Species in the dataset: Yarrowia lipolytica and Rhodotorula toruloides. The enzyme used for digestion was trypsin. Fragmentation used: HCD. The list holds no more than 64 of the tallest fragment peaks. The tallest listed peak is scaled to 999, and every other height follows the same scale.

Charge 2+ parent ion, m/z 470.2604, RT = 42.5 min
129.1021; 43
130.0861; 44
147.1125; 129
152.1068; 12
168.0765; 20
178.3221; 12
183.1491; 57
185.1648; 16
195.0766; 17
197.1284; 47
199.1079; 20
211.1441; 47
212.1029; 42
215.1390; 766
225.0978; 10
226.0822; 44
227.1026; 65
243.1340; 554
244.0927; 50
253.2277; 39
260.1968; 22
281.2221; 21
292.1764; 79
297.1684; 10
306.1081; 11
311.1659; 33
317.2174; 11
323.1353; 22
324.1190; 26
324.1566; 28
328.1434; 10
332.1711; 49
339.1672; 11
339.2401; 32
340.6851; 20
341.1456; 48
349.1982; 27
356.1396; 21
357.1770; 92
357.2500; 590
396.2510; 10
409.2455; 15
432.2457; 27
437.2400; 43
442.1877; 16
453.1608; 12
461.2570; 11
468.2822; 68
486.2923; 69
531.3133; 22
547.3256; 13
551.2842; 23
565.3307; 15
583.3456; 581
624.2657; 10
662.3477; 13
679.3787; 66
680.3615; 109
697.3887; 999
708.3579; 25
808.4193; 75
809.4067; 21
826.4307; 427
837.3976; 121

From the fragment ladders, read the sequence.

The precursor ion at m/z 470.2604 carries charge 2+, so its neutral mass is 938.506 Da.

y series, read from the C-terminus, beginning at water plus a proton (19.018):
y1 147.1125: +128.0947 = K
y2 260.1968: +113.0843 = L/I
y3 357.2500: +97.0532 = P
y4 486.2923: +129.0423 = E
y5 583.3456: +97.0533 = P
y6 697.3887: +114.0431 = N
y7 826.4307: +129.0420 = E
Difference between MH+ and the last y ion: 113.08 = L/I

Take a proton (1.007) as the start and read the b series from the N-terminus:
b2 243.1340: +242.1267 = a gap consistent with E + L/I, or K + N
b3 357.1770: +114.0430 = N

The peptide that matches is LENPEPIK, with a calculated mass of 938.507 Da. The mass differences alone cannot distinguish L from I.

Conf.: almost certain, 99%
What each peak is: y1+ +K at 147.1125 | y2+ +I at 260.1968 | y3+ +P at 357.2500 | y4+ +E at 486.2923 | y5+ +P at 583.3456 | y5++ at 292.1764 | y6+ +N at 697.3887 | y6++ at 349.1982 | y7+ +E at 826.4307 | b2+ +LE at 243.1340 | b3+ +N at 357.1770 | y1-H2O+ at 129.1021 | y1-NH3+ at 130.0861 | y3-H2O+ at 339.2401 | y4-H2O+ at 468.2822 | y5-H2O+ at 565.3307 | y6-H2O+ at 679.3787 | y6-NH3+ at 680.3615 | y6-NH3++ at 340.6851 | y7-H2O+ at 808.4193 | y7-NH3+ at 809.4067 | b3-H2O+ at 339.1672 | a2+ at 215.1390 | p-H2O++ at 461.2570 | int PI-CO at 183.1491 | int PE-CO at 199.1079 | int PI at 211.1441 | int NP at 212.1029 | int EN-H2O at 226.0822 | int PE at 227.1026 | int EN at 244.0927 | int ENP-H2O at 323.1353 | int PEP at 324.1566 | int ENP at 341.1456 | int PEPI at 437.2400